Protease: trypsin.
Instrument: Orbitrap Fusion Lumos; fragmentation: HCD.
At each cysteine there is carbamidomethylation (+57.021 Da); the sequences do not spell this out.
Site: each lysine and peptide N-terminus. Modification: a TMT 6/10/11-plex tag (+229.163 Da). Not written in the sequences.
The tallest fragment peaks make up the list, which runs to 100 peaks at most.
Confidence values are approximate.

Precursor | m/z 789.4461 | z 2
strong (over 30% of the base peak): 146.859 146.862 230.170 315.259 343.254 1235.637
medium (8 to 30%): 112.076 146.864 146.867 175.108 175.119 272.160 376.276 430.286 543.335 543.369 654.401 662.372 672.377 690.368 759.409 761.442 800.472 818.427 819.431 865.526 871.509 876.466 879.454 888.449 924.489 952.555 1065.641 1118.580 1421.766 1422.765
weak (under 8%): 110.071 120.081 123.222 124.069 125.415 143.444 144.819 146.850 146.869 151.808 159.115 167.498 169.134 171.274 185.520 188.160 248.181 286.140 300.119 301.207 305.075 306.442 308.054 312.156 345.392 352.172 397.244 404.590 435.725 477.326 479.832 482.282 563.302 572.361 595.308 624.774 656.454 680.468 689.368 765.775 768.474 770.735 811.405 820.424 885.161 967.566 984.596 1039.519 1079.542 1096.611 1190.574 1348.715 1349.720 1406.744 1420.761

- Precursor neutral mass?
  Using (m/z − 1.00728) × 2, the mass is 1576.878 Da.

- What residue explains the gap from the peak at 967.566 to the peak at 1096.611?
  For a gap of 129.045, the match is glutamate (E), with residue mass 129.043.

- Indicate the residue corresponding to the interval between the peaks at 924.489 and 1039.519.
  The spacing comes out at 115.030. That corresponds to aspartate (D), residue mass 115.027.

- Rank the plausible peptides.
  LPVDLAEELGHR
ID confidence: 99%

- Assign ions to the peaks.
  H immonium = 110.071, y(1) = 175.119, cleaved tag = 230.170, internal PVD = 312.156, a(1) = 315.259, b(1) = 343.254, y(3)-NH3 = 352.172, y(4) = 482.282, b(4) = 654.401, y(7) = 811.405, y(8) = 924.489, b(7) = 967.566, y(9) = 1039.519, b(8) = 1096.611, y(11) = 1235.637